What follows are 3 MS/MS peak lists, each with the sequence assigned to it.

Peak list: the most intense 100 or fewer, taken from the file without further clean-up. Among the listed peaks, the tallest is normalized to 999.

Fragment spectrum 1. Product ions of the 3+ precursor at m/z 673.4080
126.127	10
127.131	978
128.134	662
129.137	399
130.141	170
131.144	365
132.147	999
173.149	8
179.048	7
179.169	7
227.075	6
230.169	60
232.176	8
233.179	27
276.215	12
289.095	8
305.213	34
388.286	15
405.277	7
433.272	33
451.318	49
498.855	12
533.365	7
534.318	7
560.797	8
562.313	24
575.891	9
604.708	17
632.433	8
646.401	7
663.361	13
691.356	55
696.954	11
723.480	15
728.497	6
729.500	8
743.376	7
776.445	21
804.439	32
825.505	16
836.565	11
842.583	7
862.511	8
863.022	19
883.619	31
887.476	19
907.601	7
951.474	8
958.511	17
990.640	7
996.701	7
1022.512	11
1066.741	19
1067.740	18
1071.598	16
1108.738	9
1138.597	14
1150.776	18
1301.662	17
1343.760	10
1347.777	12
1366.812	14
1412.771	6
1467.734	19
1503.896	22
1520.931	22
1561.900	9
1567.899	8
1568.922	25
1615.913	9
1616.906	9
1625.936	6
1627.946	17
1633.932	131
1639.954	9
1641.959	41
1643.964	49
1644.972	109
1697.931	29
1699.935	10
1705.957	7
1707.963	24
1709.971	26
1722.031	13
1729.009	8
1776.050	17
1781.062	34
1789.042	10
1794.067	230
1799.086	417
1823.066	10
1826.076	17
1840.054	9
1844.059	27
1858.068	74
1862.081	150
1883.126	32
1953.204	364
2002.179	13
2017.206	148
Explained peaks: y1 (451.318), y2 (883.619), y3 (996.701), y3²⁺ (498.855), b1 (433.272), b2 (562.313), b3 (691.356), b4 (804.439), b5 (951.474), b6 (1022.512), b8 (1567.899), y5-CH4SO (1150.776), y8-NH3 (1568.922), b5-CH4SO (887.476), b6-CH4SO (958.511), b7-CH4SO (1071.598), b8-CH4SO (1503.896), a1 (405.277), a2 (534.318), a3 (663.361), a4 (776.445), tag ion (305.213), reporter (126.127), reporter (127.131), reporter (128.134), reporter (129.137), reporter (130.141), reporter (131.144), reporter (132.147)
Rank 1: (tmtpro)-QEELM(ox)ALK(tmtpro)K(tmtpro)
Chance of being right: 0.90
Competing matches: none
Termini: one end was not made by the enzyme

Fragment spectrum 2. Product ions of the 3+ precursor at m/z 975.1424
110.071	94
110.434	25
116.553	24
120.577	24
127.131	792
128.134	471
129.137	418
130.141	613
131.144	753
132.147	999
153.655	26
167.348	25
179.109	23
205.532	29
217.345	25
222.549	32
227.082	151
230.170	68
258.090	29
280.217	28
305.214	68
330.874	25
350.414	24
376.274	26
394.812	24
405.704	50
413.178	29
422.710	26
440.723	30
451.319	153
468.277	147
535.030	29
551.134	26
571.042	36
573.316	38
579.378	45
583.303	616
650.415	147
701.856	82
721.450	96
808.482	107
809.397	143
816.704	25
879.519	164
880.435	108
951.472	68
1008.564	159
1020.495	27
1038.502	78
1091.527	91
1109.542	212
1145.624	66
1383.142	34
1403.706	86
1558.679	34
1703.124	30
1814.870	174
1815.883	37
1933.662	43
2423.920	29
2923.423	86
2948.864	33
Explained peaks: y1 (451.319), y2 (579.378), y3 (650.415), y4 (721.450), y5 (808.482), y6 (879.519), y7 (1008.564), y8 (1145.624), y8²⁺ (573.316), y10²⁺ (701.856), y15 (1814.870), b1 (468.277), b2 (583.303), b4 (809.397), b5 (880.435), b6 (951.472), b7 (1038.502), b8 (1109.542), b7-H2O (1020.495), b8-H2O (1091.527), p (2923.423), internal-PC(cam) (258.090), internal-PGSGN (413.178), immonium H (110.071), tag ion (305.214), reporter (127.131), reporter (128.134), reporter (129.137), reporter (130.141), reporter (131.144), reporter (132.147), y15+i (1815.883)
Rank 1: (tmtpro)-YDPEAASAPGSGNPC(cam)HEASAAQK(tmtpro)
Chance of being right: 0.99
Competing matches: none
Termini: one end was not made by the enzyme

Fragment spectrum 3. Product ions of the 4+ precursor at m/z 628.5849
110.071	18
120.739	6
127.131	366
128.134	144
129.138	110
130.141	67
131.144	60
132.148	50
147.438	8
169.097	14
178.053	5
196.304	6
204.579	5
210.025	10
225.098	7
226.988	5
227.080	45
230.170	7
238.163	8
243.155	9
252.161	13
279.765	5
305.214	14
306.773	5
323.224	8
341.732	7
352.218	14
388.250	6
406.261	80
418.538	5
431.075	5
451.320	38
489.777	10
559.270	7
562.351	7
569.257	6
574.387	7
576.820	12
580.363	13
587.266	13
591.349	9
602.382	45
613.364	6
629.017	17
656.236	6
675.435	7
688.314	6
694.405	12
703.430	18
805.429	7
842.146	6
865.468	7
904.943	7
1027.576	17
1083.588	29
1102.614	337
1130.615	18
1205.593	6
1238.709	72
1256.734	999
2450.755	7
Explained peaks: y1 (451.320), y2 (580.363), y3 (694.405), y14²⁺ (904.943), b1 (406.261), b3 (602.382), b4 (703.430), b9²⁺ (576.820), y2-H2O (562.351), y8-NH3 (1205.593), a3 (574.387), a4 (675.435), immonium H (110.071), tag ion (305.214), reporter (127.131), reporter (128.134), reporter (129.138), reporter (130.141), reporter (131.144), reporter (132.148)
Rank 1: (tmtpro)-TPVTPAGHSHPETNSNEK(tmtpro)
Chance of being right: 0.90
Competing matches: none
Termini: one end was not made by the enzyme

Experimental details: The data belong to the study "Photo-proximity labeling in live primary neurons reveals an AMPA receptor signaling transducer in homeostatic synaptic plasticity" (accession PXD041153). organism=Rattus norvegicus. Photo-proximity labeling with antibody-conjugated flavin photocatalysts was used in live primary rat neurons to biotinylate and recover proteins near the GluA1 subunit of AMPA receptors. Enriched proteins were quantified by TMT multiplexed proteomics to find interactors, leading to a calcium sensor involved in homeostatic plasticity. Protease: trypsin. MS/MS acquired on Orbitrap Exploris 480. Where isotope peaks gave a fragment's charge, it was converted to its singly charged m/z.